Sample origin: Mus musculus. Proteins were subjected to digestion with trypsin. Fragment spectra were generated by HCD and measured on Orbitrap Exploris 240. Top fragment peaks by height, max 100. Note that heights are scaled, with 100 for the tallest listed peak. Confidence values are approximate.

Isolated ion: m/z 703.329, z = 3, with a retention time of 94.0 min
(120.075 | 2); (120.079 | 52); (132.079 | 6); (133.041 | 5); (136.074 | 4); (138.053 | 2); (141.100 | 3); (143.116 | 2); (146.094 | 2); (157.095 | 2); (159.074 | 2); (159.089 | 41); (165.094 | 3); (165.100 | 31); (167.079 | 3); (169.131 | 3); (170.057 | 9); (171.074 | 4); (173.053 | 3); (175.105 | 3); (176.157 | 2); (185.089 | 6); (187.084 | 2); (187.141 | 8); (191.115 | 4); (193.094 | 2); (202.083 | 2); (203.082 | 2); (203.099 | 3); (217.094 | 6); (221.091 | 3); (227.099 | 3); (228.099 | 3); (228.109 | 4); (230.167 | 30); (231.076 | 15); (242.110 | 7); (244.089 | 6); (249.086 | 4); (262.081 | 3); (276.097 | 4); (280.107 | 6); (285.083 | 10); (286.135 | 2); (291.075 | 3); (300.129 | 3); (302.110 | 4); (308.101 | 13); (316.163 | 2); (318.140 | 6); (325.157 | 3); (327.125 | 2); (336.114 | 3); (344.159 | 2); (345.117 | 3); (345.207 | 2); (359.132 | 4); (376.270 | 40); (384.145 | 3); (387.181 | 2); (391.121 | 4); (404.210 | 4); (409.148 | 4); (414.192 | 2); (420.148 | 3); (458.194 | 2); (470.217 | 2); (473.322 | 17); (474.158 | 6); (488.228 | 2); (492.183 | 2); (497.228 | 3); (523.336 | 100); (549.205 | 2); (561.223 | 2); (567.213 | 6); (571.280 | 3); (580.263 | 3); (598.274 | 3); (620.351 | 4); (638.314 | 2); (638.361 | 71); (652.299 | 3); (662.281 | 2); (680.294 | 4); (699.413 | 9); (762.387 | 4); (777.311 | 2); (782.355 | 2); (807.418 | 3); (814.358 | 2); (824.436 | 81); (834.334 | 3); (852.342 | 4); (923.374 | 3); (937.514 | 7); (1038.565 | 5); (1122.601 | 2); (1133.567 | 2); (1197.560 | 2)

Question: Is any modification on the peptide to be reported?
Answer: Reportable modification: yes; carbamidomethylation on C2, oxidation on M10 and a TMT 6/10/11-plex tag on K16.

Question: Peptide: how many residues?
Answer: The peptide is 16 residues long.

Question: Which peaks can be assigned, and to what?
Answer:
y1 +K[TMT6plex]	376.270
y2 +F	523.336
y3 +D	638.361
y4 +W	824.436
y5 +I	937.514
y6 +T	1038.565
b2 +FC[Carbamidomethyl]	308.101
b3 +T	409.148
b5 +TG	567.213
b6 +I	680.294
b8 +DG	852.342
b9 +A	923.374
y3-H2O	620.351
y4-NH3	807.418
y4-NH3^2	404.210
b4-H2O	492.183
b5-H2O	549.205
b6-H2O	662.281
b7-H2O	777.311
b8-H2O	834.334
a2	280.107
a6	652.299
int TG	159.074
int DG	173.053
int TT-CO	175.105
int TT-H2O	185.089
int TT	203.099
int M[Oxidation]T-CO	221.091
int M[Oxidation]T-H2O	231.076
int DGA	244.089
int M[Oxidation]T	249.086
int C[Carbamidomethyl]T	262.081
int GAM[Oxidation]	276.097
int GID	286.135
int WD	302.110
int TGID	387.181
int DGAM[Oxidation]	391.121
int C[Carbamidomethyl]TTG	420.148
imm F	120.079
imm C(cam)	133.041
imm W	159.089
tag ion	230.167

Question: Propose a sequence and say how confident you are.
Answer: FC[Carbamidomethyl]TTGIDGAM[Oxidation]TIWDFK[TMT6plex]
P(correct): 0.99

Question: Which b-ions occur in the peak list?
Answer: b2, b3, b5, b6, b8 and b9.

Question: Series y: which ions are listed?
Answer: y1, y2, y3, y4, y5 and y6.

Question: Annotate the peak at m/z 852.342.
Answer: Ion b8 is the peak at m/z 852.342: the first 8 residues (FCTTGIDG), charge 1+.

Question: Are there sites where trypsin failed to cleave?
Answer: Zero.